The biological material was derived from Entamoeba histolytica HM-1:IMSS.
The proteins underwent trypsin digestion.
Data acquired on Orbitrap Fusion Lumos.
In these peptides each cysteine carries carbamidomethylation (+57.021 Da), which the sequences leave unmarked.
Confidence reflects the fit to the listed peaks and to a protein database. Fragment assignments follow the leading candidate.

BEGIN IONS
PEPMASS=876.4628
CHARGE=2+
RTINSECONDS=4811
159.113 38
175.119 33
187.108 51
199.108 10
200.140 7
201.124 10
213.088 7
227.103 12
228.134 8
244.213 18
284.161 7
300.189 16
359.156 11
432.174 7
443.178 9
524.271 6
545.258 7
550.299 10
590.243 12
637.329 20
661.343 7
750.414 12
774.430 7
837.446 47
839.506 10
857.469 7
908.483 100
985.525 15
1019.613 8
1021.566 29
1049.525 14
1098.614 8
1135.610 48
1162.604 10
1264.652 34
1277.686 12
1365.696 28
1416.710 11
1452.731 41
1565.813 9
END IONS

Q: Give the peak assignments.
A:
175.119 → y1+
550.299 → y4+
637.329 → y5+
750.414 → y6+
837.446 → y7+
908.483 → y8+
1021.566 → y9+
1135.610 → y10+
1264.652 → y11+
1365.696 → y12+
1452.731 → y13+
1565.813 → y14+
187.108 → b2+
300.189 → b3+
159.113 → a2+
200.140 → internal NI-CO
201.124 → internal LS
228.134 → internal NI
432.174 → internal STEN

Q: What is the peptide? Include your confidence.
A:
1) SVLSTENIASLSFLDR - 99%

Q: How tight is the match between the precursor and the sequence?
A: Expected m/z 876.4623; deviation +0.5 ppm.

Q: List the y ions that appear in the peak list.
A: y1, y4, y5, y6, y7, y8, y9, y10, y11, y12, y13 and y14.